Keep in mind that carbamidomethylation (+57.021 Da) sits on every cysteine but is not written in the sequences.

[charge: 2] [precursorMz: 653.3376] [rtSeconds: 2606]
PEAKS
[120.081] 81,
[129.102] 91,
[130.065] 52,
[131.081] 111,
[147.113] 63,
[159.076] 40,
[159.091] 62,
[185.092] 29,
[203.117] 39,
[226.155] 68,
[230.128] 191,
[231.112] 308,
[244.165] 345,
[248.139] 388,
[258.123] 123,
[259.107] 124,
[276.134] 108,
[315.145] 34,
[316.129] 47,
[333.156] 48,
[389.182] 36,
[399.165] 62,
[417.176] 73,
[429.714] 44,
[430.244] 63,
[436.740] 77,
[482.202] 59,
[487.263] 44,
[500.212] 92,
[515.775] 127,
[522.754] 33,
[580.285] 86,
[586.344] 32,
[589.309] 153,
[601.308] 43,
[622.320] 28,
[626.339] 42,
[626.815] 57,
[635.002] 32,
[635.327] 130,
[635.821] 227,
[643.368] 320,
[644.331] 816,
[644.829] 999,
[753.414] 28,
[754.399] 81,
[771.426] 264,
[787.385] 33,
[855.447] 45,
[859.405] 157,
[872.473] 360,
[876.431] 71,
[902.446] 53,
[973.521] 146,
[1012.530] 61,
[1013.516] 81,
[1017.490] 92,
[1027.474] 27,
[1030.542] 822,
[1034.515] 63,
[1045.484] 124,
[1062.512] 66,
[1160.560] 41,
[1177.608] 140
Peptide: QFGTTQGRWPK
Assignment confidence: 99%
Chemical formula: C59H88N18O16 | Calculated mass: 1304.6626 Da | Error: -1.5 ppm | Intensity explained: 81% | Cleavages seen: 10 of 10 | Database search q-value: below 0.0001 | Protein match: Large ribosomal subunit protein uL22 (LOC113503318, A0A7E5WJV7) | Residues: 75-85 | Observed mass: 1304.661 Da | Residues whose order the peaks leave open: none
Ion assignments: 644.829 p-17^2, 1030.542 y9, 644.331 p-18^2, 248.139 a2, 872.473 y7, 244.165 y2, 643.368 y5, 771.426 y6, 859.405 b8-17, 589.309 y10^2, 973.521 y8, 1177.608 y10, 515.775 y9^2, 1045.484 b9-17, 259.107 b2-17, 258.123 b2-18, 131.081 int. GT-28, 276.134 b2, 129.102 y1-18, 580.285 b10^2, 120.081 immonium F, 754.399 y6-17, 1013.516 y9-17, 436.740 y7^2, 417.176 b4-17, 876.431 b8, 226.155 y2-18, 1062.512 b9, 430.244 y3, 147.113 y1, 1034.515 a9, 159.091 immonium W, 1012.530 y9-18, 333.156 b3, 316.129 b3-17, 855.447 y7-17, 429.714 b8-18^2, 487.263 y8^2, 626.339 y5-17, 159.076 int. GT, 315.145 b3-18, 522.754 b9-18^2, 586.344 y4

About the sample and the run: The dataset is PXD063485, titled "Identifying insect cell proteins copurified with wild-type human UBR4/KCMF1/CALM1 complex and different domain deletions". The analysed material came from Trichoplusia ni. Recorded for this sample: strain: High Five cells; material: purified recombinant human UBR4/KCMF1/CALM1 complex with copurified insect proteins; extract: HisTrap affinity and size-exclusion purification. The proteins underwent trypsin digestion. The instrument in this experiment was Orbitrap Exploris 480; ions were fragmented by HCD.